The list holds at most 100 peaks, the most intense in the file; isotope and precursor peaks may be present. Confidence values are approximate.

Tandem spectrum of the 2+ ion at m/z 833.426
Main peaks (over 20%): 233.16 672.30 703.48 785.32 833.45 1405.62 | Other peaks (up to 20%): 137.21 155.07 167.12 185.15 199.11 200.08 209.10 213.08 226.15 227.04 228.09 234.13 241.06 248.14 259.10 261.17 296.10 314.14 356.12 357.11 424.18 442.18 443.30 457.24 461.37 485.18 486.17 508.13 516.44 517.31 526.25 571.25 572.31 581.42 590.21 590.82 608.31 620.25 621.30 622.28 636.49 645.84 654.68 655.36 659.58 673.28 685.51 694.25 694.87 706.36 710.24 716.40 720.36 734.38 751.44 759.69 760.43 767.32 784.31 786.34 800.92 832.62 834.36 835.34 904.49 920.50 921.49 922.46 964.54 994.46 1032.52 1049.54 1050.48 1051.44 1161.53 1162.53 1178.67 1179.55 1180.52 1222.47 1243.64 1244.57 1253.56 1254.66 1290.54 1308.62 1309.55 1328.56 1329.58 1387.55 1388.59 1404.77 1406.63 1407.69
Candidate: FLPEEEK(+8.01)LTEQER(+10.01) - 0.99
Mods: a heavy SILAC label on K7 and a heavy SILAC label on R13
Formula: C60[13C]12H114N12[15N]6O26
Matched intensity: 61%
Measured neutral mass: 1664.837 Da
Residues whose order the peaks leave open: F1-L2, Q11-E12
Explained peaks: 185.15 y1, 233.16 a2, 261.17 b2, 442.18 y3, 443.30 y3 iso1, 461.37 y7++, 571.25 y4, 572.31 y4 iso1, 590.21 y9++, 672.30 y5, 673.28 y5 iso1, 703.48 y11++, 785.32 y6, 786.34 y6 iso1, 921.49 y7, 922.46 y7 iso1, 1050.48 y8, 1051.44 y8 iso1, 1161.53 y9-H2O, 1179.55 y9, 1180.52 y9 iso1, 1308.62 y10, 1309.55 y10 iso1, 1387.55 y11-H2O, 1405.62 y11, 1406.63 y11 iso1

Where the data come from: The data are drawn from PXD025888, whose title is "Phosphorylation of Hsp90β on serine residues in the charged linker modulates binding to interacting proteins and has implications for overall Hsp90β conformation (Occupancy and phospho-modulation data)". Sample origin: Homo sapiens. Run on Orbitrap Fusion. Fragments were measured at unit resolution, so match them within 0.5 m/z.